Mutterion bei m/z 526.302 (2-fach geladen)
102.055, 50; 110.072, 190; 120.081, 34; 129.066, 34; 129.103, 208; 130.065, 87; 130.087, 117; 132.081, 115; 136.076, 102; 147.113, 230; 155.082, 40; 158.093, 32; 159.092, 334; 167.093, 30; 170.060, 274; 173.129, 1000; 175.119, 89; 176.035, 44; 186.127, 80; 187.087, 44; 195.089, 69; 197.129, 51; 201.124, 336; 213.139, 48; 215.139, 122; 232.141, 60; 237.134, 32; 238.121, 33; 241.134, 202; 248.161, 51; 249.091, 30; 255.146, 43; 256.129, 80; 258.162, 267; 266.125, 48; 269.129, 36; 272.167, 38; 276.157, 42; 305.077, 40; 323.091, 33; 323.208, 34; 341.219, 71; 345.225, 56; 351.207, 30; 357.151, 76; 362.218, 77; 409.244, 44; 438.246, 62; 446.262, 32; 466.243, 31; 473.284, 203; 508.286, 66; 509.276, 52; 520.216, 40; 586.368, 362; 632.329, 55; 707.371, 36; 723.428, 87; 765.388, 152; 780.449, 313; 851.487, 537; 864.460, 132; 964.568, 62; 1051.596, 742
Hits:
#1 TLQHVQGLR: 90%
Modifications: none
Calculated monoisotopic mass: 1050.5934 Da
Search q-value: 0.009
Protein match: HTH-type transcriptional activator Btr (btr, P40408)
Protein's organism: Bacillus subtilis
Precursor neutral mass: 1050.589 Da
Residues the ladder does not order: T1-L2, Q3-V5, G7-L8
Identified fragments: 110.072 -> imm H, 158.093 -> y1-NH3, 175.119 -> y1, 197.129 -> b2-H2O, 215.139 -> b2, 345.225 -> y3, 473.284 -> y4, 1051.596 -> precursor

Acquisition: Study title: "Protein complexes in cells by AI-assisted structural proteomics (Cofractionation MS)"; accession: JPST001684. The sample comes from Bacillus subtilis subsp. subtilis str. 168. Recorded for this sample: strain: 168. Peptides were generated by digestion with trypsin. The instrument used was Q Exactive.